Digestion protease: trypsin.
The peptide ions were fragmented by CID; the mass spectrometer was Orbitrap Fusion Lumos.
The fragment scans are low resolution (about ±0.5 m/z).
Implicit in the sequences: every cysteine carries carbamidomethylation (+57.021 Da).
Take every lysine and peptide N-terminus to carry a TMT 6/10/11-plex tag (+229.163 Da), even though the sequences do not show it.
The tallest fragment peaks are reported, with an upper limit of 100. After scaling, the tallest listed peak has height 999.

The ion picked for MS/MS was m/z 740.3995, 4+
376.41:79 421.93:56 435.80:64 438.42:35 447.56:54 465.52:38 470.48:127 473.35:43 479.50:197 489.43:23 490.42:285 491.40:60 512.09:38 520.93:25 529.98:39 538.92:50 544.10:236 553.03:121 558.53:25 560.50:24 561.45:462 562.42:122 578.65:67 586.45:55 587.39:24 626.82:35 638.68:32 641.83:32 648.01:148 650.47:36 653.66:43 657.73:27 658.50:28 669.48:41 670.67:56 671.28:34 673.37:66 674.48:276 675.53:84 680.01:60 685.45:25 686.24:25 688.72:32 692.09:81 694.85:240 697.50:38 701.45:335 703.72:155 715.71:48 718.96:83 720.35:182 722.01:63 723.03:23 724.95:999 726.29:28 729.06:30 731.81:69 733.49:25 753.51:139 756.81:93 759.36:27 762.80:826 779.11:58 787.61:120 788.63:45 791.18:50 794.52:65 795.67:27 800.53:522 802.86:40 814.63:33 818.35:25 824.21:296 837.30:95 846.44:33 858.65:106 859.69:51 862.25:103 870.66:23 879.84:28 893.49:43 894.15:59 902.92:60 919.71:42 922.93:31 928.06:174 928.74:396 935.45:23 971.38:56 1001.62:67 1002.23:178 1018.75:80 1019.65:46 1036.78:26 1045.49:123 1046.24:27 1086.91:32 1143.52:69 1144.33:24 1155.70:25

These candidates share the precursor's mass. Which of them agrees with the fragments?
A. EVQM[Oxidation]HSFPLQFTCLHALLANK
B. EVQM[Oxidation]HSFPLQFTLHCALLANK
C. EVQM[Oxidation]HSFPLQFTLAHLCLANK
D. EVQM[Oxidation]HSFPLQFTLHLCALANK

B.

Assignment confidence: 0.99
Ions assigned:
- 376.41: y1
- 479.50: b6++
- 490.42: y2
- 491.40: y2 isotope
- 553.03: b7++
- 561.45: y3
- 562.42: y3 isotope
- 586.45: b3
- 587.39: b3 isotope
- 648.01: b14+++
- 674.48: y4
- 675.53: y4 isotope
- 685.45: y10++
- 701.45: b15+++
- 724.95: b16+++
- 733.49: b4
- 762.80: b17+++
- 787.61: y5
- 788.63: y5 isotope
- 800.53: b18+++
- 824.21: b19+++
- 858.65: y6
- 859.69: y6 isotope
- 928.06: y14++
- 1018.75: y7
- 1019.65: y7 isotope
- 1045.49: y16++
- 1155.70: y8